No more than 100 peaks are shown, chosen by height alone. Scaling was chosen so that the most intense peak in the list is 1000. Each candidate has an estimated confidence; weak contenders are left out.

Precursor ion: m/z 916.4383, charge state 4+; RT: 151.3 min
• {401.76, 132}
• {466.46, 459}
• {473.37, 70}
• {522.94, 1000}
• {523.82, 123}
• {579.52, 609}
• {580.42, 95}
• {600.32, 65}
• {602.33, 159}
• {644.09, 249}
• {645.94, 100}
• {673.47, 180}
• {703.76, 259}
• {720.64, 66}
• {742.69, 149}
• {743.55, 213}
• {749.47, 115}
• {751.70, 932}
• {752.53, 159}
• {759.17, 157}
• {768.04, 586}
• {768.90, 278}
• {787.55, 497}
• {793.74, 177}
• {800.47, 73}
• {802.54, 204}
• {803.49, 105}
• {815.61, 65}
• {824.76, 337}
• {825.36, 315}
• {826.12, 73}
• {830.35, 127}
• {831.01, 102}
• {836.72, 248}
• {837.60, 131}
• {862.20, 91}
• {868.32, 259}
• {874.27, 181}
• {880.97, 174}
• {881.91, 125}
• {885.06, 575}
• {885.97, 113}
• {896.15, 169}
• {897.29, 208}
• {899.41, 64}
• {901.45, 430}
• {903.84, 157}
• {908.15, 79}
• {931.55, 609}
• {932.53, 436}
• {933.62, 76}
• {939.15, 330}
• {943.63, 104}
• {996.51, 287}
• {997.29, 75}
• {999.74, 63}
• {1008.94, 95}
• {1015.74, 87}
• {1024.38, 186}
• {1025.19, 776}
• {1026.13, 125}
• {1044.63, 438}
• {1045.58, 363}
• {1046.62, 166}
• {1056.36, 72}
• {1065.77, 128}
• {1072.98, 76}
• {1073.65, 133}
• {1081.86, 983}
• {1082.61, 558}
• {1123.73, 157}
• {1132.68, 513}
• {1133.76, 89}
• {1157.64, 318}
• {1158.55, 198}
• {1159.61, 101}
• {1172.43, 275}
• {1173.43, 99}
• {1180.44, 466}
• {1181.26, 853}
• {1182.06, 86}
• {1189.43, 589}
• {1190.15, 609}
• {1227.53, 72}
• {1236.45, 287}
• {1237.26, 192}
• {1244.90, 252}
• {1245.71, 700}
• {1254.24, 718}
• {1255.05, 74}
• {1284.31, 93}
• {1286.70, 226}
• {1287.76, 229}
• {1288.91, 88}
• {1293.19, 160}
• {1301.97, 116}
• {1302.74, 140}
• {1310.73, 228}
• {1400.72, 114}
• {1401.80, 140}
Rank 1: [+229.1629]-TAAEAEEILENTNGDDLIEDDEM[+15.9949]EGISHK[+229.1629] [99%]
Monoisotopic mass: 3661.7195 Da
Mass error: +1.3 ppm
Intensity explained: 25%
Backbone bonds with an ion: 15 of 28
Protein: HEAT repeat-containing protein 3 (HEATR3, Q7Z4Q2)
Position in protein: 305-333
Taxon: Homo sapiens
Neutral mass: 3661.724 Da
Peak assignments: b(3) = 473.37, y(3) = 600.32, b(4) = 602.33, y(9)²⁺ = 645.94, b(5) = 673.47, y(11)²⁺ = 768.04, b(6) = 802.54, b(6) isotope = 803.49, y(6) = 899.41, b(7) = 931.55, b(7) isotope = 932.53, b(17)-H2O²⁺ = 999.74, b(17)²⁺ = 1008.94, b(8) = 1044.63, b(8) isotope = 1045.58, b(18)-H2O²⁺ = 1056.36, y(17)²⁺ = 1081.86, b(9) = 1157.64, b(9) isotope = 1158.55, y(19)²⁺ = 1189.43, b(21)²⁺ or y(20)-H2O²⁺ = 1244.90, b(10) = 1286.70, b(10) isotope = 1287.76, b(11) = 1400.72

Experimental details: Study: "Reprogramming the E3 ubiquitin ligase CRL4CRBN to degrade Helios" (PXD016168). Organism(s): Homo sapiens. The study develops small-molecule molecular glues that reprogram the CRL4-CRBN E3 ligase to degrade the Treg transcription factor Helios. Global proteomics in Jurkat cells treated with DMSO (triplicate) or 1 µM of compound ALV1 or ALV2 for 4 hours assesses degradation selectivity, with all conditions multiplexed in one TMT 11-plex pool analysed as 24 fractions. Sample conditions: run type: fraction series; strain: Jurkat; material: cells; health: T-cell acute lymphoblastic leukemia cell line; time: 4 hours; tmt channels: vehicle (DMSO) x3, ALV1 1 µM, ALV2 1 µM; fraction: 23. Enzyme: trypsin. MS/MS on Orbitrap Fusion Lumos, fragmentation by CID. Low-resolution MS/MS; allow 0.5 m/z on fragment masses.